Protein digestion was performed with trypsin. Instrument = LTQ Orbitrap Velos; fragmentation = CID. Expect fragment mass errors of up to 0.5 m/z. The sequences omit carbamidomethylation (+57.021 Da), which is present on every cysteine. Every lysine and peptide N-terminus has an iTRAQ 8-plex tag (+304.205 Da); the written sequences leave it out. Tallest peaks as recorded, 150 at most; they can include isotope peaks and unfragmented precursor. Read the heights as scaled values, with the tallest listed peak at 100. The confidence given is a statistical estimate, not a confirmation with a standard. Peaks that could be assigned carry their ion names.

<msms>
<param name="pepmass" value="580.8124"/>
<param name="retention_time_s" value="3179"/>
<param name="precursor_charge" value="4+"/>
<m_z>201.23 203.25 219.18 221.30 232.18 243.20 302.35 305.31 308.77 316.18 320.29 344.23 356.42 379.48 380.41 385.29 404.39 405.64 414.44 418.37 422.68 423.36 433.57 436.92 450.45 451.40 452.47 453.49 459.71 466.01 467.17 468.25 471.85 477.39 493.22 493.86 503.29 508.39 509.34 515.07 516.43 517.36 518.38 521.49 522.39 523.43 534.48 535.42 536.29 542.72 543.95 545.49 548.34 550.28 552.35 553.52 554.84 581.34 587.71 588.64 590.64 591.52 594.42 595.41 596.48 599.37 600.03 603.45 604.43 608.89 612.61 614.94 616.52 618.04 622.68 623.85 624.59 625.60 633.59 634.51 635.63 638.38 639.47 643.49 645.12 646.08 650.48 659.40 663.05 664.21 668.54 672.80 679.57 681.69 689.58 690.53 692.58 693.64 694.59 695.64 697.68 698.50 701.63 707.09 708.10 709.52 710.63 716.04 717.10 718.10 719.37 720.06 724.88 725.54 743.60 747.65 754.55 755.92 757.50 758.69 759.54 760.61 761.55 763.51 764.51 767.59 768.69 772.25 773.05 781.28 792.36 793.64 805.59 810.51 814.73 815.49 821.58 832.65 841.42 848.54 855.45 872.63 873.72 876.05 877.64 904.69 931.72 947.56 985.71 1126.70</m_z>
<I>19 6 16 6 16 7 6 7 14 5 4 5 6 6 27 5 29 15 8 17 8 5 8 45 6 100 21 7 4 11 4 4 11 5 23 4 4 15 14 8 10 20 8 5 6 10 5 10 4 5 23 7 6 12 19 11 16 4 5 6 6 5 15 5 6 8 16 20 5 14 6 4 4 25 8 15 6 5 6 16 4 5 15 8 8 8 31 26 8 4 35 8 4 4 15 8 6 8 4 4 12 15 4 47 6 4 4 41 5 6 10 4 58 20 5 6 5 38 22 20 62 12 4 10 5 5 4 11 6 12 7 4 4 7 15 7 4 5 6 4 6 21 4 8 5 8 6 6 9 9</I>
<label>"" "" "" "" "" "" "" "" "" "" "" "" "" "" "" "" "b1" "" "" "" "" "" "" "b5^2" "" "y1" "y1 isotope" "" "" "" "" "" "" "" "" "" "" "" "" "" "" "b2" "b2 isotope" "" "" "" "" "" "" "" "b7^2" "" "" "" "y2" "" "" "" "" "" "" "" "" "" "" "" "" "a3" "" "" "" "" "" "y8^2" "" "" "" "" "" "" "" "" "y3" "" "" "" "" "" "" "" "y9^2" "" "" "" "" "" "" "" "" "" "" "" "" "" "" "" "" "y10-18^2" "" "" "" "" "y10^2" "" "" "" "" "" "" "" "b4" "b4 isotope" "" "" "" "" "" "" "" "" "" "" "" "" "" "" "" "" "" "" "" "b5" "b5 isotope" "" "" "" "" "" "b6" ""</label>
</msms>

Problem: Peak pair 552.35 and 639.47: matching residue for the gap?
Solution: The distance between the peaks is 87.12, which fits the residue mass of serine (S), 87.03.

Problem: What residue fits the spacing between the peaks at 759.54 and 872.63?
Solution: That is a gap of 113.09, so it matches leucine or isoleucine (L/I) (residue mass 113.08).

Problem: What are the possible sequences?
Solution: VINQILTEM(ox)DGM(ox)STK (99%)

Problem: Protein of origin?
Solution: Transitional endoplasmic reticulum ATPase (Vcp, P46462, Rattus norvegicus), residues 600 to 614.

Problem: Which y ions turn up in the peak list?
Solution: y1, y2, y3, y8, y9 and y10.

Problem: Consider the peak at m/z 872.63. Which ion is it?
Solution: That peak, m/z 872.63, is b5: the first 5 residues (VINQI), charge 1+.